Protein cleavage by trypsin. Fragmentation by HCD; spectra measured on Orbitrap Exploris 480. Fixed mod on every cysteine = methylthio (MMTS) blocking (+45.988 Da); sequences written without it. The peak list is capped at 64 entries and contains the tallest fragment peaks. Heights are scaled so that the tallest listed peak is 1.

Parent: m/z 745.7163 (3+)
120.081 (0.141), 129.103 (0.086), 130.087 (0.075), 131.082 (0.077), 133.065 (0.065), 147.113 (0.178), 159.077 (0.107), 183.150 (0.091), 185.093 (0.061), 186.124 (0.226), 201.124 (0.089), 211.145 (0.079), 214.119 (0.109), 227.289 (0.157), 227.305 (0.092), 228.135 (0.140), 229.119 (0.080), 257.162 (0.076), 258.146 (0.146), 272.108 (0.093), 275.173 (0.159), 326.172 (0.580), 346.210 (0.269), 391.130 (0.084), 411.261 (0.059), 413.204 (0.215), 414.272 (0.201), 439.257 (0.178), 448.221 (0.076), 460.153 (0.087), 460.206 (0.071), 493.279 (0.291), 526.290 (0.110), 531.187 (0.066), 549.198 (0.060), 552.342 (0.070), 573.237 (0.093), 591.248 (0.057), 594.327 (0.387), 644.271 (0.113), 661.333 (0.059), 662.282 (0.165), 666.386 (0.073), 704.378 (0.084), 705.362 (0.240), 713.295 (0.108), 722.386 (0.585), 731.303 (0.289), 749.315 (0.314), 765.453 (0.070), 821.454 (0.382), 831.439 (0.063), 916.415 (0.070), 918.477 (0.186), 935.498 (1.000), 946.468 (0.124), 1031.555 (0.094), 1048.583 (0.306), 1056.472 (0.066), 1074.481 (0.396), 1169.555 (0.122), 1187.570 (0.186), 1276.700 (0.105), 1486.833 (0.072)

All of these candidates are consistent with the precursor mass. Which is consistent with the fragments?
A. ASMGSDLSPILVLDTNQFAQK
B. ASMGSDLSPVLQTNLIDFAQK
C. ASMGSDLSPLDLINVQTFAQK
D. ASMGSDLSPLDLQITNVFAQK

Best fit: C
Matched b and y ion counts: 10 for A, 9 for B, 17 for C and 13 for D.

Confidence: near certain
Marked peaks: 147.113 -> y1, 275.173 -> y2, 346.210 -> y3, 493.279 -> y4, 594.327 -> y5, 722.386 -> y6, 821.454 -> y7, 935.498 -> y8, 1048.583 -> y9, 1276.700 -> y11, 1486.833 -> y13, 159.077 -> b2, 549.198 -> b6, 662.282 -> b7, 749.315 -> b8, 1074.481 -> b11, 1187.570 -> b12, 129.103 -> y1-H2O, 130.087 -> y1-NH3, 257.162 -> y2-H2O, 258.146 -> y2-NH3, 704.378 -> y6-H2O, 705.362 -> y6-NH3, 918.477 -> y8-NH3, 1031.555 -> y9-NH3, 272.108 -> b3-H2O, 531.187 -> b6-H2O, 644.271 -> b7-H2O, 731.303 -> b8-H2O, 1056.472 -> b11-H2O, 1169.555 -> b12-H2O, 131.082 -> a2, 183.150 -> int PL-CO, 185.093 -> int SP, 186.124 -> int NV-CO, 201.124 -> int LS, 211.145 -> int PL, 214.119 -> int NV, 228.135 -> int IN, 229.119 -> int DL, 326.172 -> int PLD, 391.130 -> int MGSD, 411.261 -> int LSPL, 413.204 -> int DLSP, 439.257 -> int PLDL, 448.221 -> int QTFA, 552.342 -> int PLDLI, 666.386 -> int PLDLIN, 120.081 -> imm(F)